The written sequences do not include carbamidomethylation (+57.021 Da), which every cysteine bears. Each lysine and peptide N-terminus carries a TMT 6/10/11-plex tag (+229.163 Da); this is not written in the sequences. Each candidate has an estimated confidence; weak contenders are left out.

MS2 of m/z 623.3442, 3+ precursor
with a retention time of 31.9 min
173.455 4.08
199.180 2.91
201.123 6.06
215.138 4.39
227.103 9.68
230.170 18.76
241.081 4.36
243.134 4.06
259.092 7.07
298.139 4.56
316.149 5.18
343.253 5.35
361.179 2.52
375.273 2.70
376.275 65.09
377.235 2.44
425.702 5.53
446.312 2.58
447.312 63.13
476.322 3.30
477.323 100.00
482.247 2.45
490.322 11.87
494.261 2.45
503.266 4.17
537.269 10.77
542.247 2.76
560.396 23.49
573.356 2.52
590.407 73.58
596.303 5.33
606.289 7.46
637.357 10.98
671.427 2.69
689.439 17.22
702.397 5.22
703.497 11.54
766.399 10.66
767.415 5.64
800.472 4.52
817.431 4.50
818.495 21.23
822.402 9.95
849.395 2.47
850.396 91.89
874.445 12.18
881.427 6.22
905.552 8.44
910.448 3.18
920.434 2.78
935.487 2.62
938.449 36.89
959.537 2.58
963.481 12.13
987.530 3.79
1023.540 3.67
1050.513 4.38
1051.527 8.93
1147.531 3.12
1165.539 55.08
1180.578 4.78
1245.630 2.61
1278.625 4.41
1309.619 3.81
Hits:
  FCSPELSDIITK (confidence 0.99)
Mods: only the fixed ones; Calculated monoisotopic mass: 1867.0167 Da; Precursor error: -3.2 ppm; Share of listed intensity explained: 62%; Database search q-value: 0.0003; Measured neutral mass: 1867.011 Da; Order taken from the database: S3-E5
Peaks accounted for:
173.455 4.08 unknown
199.180 2.91 unknown
201.123 6.06 LS internal
215.138 4.39 IT internal
227.103 9.68 PE internal
230.170 18.76 intact tag
241.081 4.36 unknown
243.134 4.06 EL internal
259.092 7.07 unknown
298.139 4.56 LSD-H2O internal
316.149 5.18 LSD internal
343.253 5.35 unknown
361.179 2.52 unknown
375.273 2.70 unknown
376.275 65.09 y1
377.235 2.44 b1
425.702 5.53 unknown
446.312 2.58 unknown
447.312 63.13 unknown
476.322 3.30 unknown
477.323 100.00 y2
482.247 2.45 unknown
490.322 11.87 unknown
494.261 2.45 unknown
503.266 4.17 unknown
537.269 10.77 b2
542.247 2.76 PELSD internal
560.396 23.49 unknown
573.356 2.52 unknown
590.407 73.58 y3
596.303 5.33 a3
606.289 7.46 b3-H2O
637.357 10.98 unknown
671.427 2.69 unknown
689.439 17.22 unknown
702.397 5.22 unknown
703.497 11.54 y4
766.399 10.66 unknown
767.415 5.64 unknown
800.472 4.52 unknown
817.431 4.50 unknown
818.495 21.23 unknown
822.402 9.95 a5
849.395 2.47 unknown
850.396 91.89 b5
874.445 12.18 unknown
881.427 6.22 unknown
905.552 8.44 y6
910.448 3.18 unknown
920.434 2.78 unknown
935.487 2.62 a6
938.449 36.89 unknown
959.537 2.58 unknown
963.481 12.13 b6
987.530 3.79 unknown
1023.540 3.67 unknown
1050.513 4.38 b7
1051.527 8.93 unknown
1147.531 3.12 b8-H2O
1165.539 55.08 b8
1180.578 4.78 unknown
1245.630 2.61 unknown
1278.625 4.41 b9
1309.619 3.81 unknown

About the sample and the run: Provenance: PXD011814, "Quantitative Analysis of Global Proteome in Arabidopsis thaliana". Sampled organism(s): Arabidopsis thaliana. Sample details: material: seedling. The protease here was trypsin. Instrument: Q Exactive; fragmentation: HCD.